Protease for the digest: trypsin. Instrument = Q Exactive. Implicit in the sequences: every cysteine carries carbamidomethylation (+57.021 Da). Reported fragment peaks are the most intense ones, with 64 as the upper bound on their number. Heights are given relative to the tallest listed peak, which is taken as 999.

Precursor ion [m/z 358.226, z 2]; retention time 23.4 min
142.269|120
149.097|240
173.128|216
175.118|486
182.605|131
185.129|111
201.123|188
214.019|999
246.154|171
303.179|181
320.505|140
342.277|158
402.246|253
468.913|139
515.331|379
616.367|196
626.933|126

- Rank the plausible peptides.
  VTLVGAR
Confidence: almost certain, 99%

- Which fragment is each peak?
  a2 = 173.128, y1 = 175.118, b2 = 201.123, y2 = 246.154, y3 = 303.179, y4 = 402.246, y5 = 515.331, y6 = 616.367

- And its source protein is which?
  Putative oxidoreductase Rv1856c (Rv1856c, P9WGQ1), residues 27 to 33.

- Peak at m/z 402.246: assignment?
  m/z 402.246 corresponds to y4, i.e. the last 4 residues (VGAR), charge 1+.

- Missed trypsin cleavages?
  No missed cleavages.